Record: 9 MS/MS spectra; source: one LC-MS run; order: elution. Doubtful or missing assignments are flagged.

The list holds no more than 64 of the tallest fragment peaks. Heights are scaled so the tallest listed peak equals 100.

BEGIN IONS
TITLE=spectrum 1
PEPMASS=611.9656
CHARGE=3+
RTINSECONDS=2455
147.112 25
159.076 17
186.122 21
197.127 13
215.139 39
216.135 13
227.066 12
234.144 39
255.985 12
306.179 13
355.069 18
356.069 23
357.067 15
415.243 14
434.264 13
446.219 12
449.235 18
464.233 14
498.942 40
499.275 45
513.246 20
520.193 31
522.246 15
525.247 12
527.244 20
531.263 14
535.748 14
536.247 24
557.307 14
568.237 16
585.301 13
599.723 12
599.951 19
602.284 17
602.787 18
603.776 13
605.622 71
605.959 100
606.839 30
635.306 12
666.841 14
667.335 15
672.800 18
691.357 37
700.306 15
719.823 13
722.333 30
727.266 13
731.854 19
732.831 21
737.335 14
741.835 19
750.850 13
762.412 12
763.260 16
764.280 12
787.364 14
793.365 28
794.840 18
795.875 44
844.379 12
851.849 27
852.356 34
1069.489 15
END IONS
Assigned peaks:
y(1): 147.112
a(2): 215.139
y(2)-H2O: 216.135
y(2): 234.144
y(4): 434.264
b(8)-H2O 2+: 527.244
b(8) 2+: 536.247
y(11) 2+: 585.301
precursor-H2O 3+: 605.622
precursor-NH3 3+: 605.959
y(12) 2+: 666.841
y(7): 691.357
b(12) 2+: 700.306
b(13)-H2O 2+: 741.835
b(13) 2+: 750.850
y(8): 762.412
y(14)-NH3 2+: 787.364
y(14) 2+: 795.875
Suggested sequence: ELEEYRNHAAADTVSK selected as M+1
Assignment confidence: very strong
Other candidates: nothing close
Theoretical neutral mass: 1831.8701 Da
Matched intensity: 38%

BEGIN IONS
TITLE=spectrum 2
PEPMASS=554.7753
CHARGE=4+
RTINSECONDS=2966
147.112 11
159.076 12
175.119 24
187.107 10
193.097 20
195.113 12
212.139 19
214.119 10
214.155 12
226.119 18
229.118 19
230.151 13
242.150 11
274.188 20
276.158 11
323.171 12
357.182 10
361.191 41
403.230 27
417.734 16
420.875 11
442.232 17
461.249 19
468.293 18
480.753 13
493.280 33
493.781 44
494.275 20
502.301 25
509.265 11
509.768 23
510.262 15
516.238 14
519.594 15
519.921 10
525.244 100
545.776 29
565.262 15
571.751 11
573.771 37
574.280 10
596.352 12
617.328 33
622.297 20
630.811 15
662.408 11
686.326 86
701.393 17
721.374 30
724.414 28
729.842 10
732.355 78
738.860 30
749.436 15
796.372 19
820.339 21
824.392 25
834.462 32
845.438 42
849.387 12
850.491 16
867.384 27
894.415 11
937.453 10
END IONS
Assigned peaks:
y(1): 175.119
b(2)-H2O: 212.139
b(2): 230.151
y(2): 274.188
internal-PPQ: 323.171
y(3): 403.230
y(4): 502.301
b(9)-H2O 2+: 516.238
b(9) 2+: 525.244
b(10)-NH3 2+: 565.262
b(10) 2+: 573.771
y(5): 617.328
b(11) 2+: 622.297
b(12) 2+: 686.326
y(6): 732.355
y(7): 845.438
b(15)-NH3 2+: 849.387
Suggested sequence: KTPGNDH(cam)QNPPQIDDVEVR
Assignment confidence: weak
Other candidates: KTPGND(cam)HQNPPQIDDVEVR (very weak)
Localization is not certain.

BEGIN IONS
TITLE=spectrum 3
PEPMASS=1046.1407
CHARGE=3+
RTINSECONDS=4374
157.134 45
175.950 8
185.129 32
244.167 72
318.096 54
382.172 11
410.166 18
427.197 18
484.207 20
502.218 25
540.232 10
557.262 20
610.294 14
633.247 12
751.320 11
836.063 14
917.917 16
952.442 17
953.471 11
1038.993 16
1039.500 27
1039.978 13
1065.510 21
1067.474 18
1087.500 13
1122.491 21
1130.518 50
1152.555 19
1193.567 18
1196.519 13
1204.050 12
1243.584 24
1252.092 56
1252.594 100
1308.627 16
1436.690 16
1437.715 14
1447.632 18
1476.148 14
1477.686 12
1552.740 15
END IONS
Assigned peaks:
a(2): 157.134
b(2): 185.129
y(2): 244.167
internal-SDD: 318.096
internal-PSGAN: 427.197
b(5)-H2O: 484.207
b(5): 502.218
y(5): 610.294
b(6): 633.247
y(8): 952.442
y(19) 2+: 1038.993
y(19) 2+ isotope: 1039.500
y(20)-NH3 2+: 1087.500
y(10): 1152.555
y(24)-NH3 2+: 1243.584
y(24) 2+: 1252.092
y(24) 2+ isotope: 1252.594
y(14): 1436.690
b(14): 1447.632
y(28) 2+: 1476.148
Suggested sequence: ALSDDMPSGANPYQHDGAGVSLNVENHDPK selected as M+1
Assignment confidence: strong
Other candidates: nothing close
Theoretical neutral mass: 3134.4000 Da
Matched intensity: 64%

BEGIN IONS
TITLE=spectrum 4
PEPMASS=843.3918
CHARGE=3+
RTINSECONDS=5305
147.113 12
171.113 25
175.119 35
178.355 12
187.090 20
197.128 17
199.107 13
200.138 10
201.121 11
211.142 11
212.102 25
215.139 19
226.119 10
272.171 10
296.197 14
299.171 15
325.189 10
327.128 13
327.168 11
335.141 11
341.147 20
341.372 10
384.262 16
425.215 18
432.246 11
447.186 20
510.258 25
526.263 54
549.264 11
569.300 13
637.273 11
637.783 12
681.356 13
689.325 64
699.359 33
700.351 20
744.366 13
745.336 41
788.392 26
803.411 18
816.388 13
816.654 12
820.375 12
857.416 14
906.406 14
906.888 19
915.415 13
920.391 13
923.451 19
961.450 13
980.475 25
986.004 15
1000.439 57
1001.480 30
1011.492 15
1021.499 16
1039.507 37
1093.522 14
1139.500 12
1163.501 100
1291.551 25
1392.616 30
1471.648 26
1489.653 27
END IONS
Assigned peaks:
b(2): 171.113
y(1): 175.119
internal-PT: 199.107
internal-PN: 212.102
internal-GLGA: 299.171
internal-DPN: 327.128
internal-PTQ: 327.168
internal-PNE: 341.147
y(3): 425.215
y(4): 526.263
y(10)-H2O 2+: 637.273
b(8)-H2O: 681.356
y(5): 689.325
b(8): 699.359
y(12) 2+: 745.336
y(6): 788.392
y(15)-H2O 2+: 906.406
y(15)-NH3 2+: 906.888
y(15) 2+: 915.415
y(8): 1000.439
b(11)-H2O: 1021.499
b(11): 1039.507
y(9): 1163.501
y(10): 1291.551
y(11): 1392.616
y(12)-H2O: 1471.648
y(12): 1489.653
Suggested sequence: LGLGATADPNEPTQYD(-h2o)DVYTSYR
Assignment confidence: weak
Other candidates: LGLGATADPNEPTQYDD(-h2o)VYTSYR (weak)
Localization is not certain.
Protein match: SUPPRESSOR-OF-WHITE-APRICOT/SURP RNA-binding domain containing protein 1 (SWAP1, O49570)
Organism: Arabidopsis thaliana

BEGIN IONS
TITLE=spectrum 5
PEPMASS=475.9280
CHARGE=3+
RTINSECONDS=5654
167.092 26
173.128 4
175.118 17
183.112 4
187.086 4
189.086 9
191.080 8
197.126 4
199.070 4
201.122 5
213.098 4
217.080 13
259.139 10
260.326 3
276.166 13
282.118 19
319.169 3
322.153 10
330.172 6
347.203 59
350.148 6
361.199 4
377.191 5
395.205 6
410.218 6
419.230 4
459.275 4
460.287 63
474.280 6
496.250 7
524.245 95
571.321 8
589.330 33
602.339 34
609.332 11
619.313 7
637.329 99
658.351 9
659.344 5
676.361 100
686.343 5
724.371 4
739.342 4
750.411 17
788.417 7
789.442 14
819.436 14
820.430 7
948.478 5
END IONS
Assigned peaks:
a(1): 167.092
internal-SL-CO: 173.128
y(1): 175.118
internal-SL-H2O: 183.112
internal-SE-CO: 189.086
internal-SE-H2O: 199.070
internal-SL: 201.122
internal-SE: 217.080
y(2)-NH3: 259.139
y(2): 276.166
b(2): 282.118
b(5) 2+: 319.169
y(3): 347.203
b(3)-H2O: 377.191
b(3): 395.205
b(7)-H2O 2+: 410.218
b(7) 2+: 419.230
y(4): 460.287
a(4): 496.250
b(4): 524.245
y(5)-H2O: 571.321
y(5): 589.330
a(5): 609.332
b(5)-H2O: 619.313
b(5): 637.329
y(6)-H2O: 658.351
y(6): 676.361
b(6): 750.411
y(7): 789.442
b(7)-H2O: 819.436
b(8)-H2O: 948.478
Suggested sequence: H(cam)SLEILSELATR
Assignment confidence: weak
Other candidates: (cam)-HSLEILSELATR (very weak)
Localization is not certain.

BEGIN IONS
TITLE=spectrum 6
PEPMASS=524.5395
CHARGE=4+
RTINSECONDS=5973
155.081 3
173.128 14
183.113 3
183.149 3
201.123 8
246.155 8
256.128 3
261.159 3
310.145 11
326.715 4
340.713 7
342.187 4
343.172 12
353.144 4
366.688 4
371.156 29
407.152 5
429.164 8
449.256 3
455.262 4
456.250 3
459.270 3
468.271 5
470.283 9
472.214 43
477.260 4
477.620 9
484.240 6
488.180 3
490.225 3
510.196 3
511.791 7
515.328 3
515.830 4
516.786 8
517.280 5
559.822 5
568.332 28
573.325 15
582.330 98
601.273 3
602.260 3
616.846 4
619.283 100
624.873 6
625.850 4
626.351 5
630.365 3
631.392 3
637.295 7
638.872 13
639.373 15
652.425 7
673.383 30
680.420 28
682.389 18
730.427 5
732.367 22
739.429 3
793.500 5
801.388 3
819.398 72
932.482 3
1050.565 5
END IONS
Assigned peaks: nothing assigned
Suggested sequence: no peptide assigned

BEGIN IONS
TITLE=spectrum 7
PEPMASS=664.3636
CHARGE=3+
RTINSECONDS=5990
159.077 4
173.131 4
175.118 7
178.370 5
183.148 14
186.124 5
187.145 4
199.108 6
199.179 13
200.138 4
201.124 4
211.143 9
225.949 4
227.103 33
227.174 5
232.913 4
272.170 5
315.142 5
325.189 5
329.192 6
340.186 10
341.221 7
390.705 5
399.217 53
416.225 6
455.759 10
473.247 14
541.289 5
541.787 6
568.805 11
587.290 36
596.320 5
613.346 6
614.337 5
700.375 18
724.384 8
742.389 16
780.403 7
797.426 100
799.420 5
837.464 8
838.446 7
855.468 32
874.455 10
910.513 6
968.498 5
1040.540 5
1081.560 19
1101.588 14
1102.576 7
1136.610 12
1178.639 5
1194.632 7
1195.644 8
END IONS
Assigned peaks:
a(1): 159.077
y(1): 175.118
internal-IP-CO: 183.148
internal-PE-CO: 199.108
internal-IP: 211.143
internal-PE: 227.103
internal-PLN: 325.189
y(3): 329.192
internal-IPE: 340.186
y(8)-NH3 2+: 390.705
y(8) 2+: 399.217
y(4): 416.225
y(9) 2+: 455.759
y(5): 473.247
b(8) 2+: 541.289
b(8) 2+ isotope: 541.787
y(11) 2+: 568.805
y(6): 587.290
b(4)-H2O: 596.320
b(4): 614.337
y(7): 700.375
b(5)-H2O: 724.384
b(5): 742.389
y(8)-NH3: 780.403
y(8): 797.426
b(6)-H2O: 837.464
b(6)-NH3: 838.446
b(6): 855.468
y(9): 910.513
b(8): 1081.560
y(11): 1136.610
b(9): 1194.632
b(9) isotope: 1195.644
Suggested sequence: (cam)-ELKWQIPEIPLNGSPGR
Assignment confidence: very weak
Other candidates: E(cam)LKWQIPEIPLNGSPGR (very weak); ELK(cam)WQIPEIPLNGSPGR (very weak)
Localization is not certain.

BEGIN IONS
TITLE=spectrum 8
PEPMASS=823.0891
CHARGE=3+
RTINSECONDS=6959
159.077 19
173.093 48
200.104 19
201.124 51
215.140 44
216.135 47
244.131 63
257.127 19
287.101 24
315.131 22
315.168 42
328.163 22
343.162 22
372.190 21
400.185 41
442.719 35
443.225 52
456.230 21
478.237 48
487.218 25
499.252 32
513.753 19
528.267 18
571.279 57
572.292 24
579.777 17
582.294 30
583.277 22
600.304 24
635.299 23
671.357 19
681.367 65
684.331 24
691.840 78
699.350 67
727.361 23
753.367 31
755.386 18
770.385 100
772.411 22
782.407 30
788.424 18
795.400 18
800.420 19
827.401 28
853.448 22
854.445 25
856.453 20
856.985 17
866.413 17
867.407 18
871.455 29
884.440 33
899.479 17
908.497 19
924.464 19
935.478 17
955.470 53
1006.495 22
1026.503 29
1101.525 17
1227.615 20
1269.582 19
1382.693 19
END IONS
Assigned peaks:
internal-GAA: 200.104
y(2): 215.140
a(2): 216.135
b(2): 244.131
internal-QAG: 257.127
internal-GDN: 287.101
internal-ADQ: 315.131
b(3): 315.168
internal-AQQ: 328.163
internal-DNI: 343.162
internal-LGDN: 400.185
b(4): 443.225
b(5): 571.279
b(6): 699.350
b(7)-NH3: 753.367
b(7): 770.385
b(8): 827.401
b(9)-H2O: 866.413
b(9)-NH3: 867.407
b(9): 884.440
b(10): 955.470
b(11): 1026.503
b(13): 1269.582
b(14): 1382.693
Suggested sequence: (cam)-SVAQQQAGGAADQLASLSLGDNIVP
Assignment confidence: moderate
Other candidates: nothing close

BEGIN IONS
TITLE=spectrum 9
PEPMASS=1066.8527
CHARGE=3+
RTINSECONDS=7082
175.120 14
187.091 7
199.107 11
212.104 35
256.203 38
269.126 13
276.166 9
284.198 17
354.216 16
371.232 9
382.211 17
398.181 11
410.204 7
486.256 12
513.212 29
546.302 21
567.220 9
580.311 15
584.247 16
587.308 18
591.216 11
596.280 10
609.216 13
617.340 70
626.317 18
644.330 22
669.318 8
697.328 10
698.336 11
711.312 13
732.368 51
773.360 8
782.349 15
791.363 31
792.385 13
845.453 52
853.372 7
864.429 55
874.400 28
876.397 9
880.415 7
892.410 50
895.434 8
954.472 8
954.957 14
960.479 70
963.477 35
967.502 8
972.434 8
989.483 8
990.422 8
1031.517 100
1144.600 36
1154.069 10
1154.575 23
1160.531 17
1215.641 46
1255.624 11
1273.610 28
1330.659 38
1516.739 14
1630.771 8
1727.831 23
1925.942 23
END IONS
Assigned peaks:
y(1): 175.120
internal-TP: 199.107
internal-PN: 212.104
a(2): 256.203
internal-PGGG: 269.126
y(2): 276.166
b(2): 284.198
b(3): 371.232
internal-PGGGI: 382.211
internal-PNW: 398.181
internal-PTPN: 410.204
b(4): 486.256
internal-PNWD: 513.212
y(6): 546.302
internal-PNWDA: 584.247
b(5): 587.308
y(7): 617.340
b(6)-H2O: 626.317
b(6): 644.330
internal-PTPNWD: 711.312
y(8): 732.368
b(7)-H2O: 773.360
b(7): 791.363
y(9): 845.453
y(17) 2+: 864.429
b(8)-H2O: 874.400
b(8): 892.410
y(19)-H2O 2+: 954.472
y(19)-NH3 2+: 954.957
y(10): 960.479
y(19) 2+: 963.477
y(11): 1031.517
y(12): 1144.600
y(24) 2+: 1154.069
y(24) 2+ isotope: 1154.575
b(12): 1160.531
y(13): 1215.641
b(13): 1273.610
y(14): 1330.659
y(15): 1516.739
y(16): 1630.771
y(17): 1727.831
y(19): 1925.942
Suggested sequence: (cam)-ILSDTGM(ox)TPGGGIPTPNWDALADIDAGGGVTR
Assignment confidence: moderate
Other candidates: nothing close

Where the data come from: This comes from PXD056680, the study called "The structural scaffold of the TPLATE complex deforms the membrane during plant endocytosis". The sample was sourced from Arabidopsis thaliana. The sample was digested using trypsin.